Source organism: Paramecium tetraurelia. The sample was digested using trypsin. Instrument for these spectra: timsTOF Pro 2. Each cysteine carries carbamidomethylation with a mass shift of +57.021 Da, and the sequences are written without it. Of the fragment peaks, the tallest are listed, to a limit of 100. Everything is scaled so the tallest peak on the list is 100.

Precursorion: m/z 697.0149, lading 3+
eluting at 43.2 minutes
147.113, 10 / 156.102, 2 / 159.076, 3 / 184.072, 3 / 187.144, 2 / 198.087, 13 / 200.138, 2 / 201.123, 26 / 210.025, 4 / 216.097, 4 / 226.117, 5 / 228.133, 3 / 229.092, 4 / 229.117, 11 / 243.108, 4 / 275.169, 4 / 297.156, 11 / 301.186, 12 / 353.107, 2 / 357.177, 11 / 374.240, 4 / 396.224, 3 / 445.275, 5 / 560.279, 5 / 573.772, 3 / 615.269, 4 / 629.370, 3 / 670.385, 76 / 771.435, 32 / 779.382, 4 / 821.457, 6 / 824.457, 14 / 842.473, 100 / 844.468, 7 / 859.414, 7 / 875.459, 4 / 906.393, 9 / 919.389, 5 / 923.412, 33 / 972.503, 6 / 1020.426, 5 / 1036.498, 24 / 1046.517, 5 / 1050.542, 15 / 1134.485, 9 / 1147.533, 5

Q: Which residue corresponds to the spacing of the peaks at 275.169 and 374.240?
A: The spacing of 99.071 matches valine (V), whose residue mass is 99.068.

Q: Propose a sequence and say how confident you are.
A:
  ASGLGDNYQNNIATPQAVQK (prob. 99%)

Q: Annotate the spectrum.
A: y8+ = 842.473; y6+ = 670.385; y7+ = 771.435; y8-H2O+ = 824.457; b3-H2O+ = 198.087; int(PQA) = 297.156; y1+ = 147.113; b9+ = 906.393; b11+ = 1134.485; b10+ = 1020.426; y4+ = 445.275; int(PQ) = 226.117; b7+ = 615.269; y3+ = 374.240; b3+ = 216.097; int(NN) = 229.092; int(QN) = 243.108; y2+ = 275.169; int(PQAV) = 396.224; int(NI) = 228.133; b2+ = 159.076; int(NI-CO) = 200.138

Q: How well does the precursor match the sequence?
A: The theoretical value, m/z 697.0151, yields a relative error of -0.3 ppm.

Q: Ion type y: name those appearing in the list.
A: y1, y2, y3, y4, y6, y7 and y8.

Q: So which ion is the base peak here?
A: The peak at m/z 842.473 belongs to y8+, i.e. the last 8 residues (ATPQAVQK), charge 1+.

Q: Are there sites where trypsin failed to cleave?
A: None.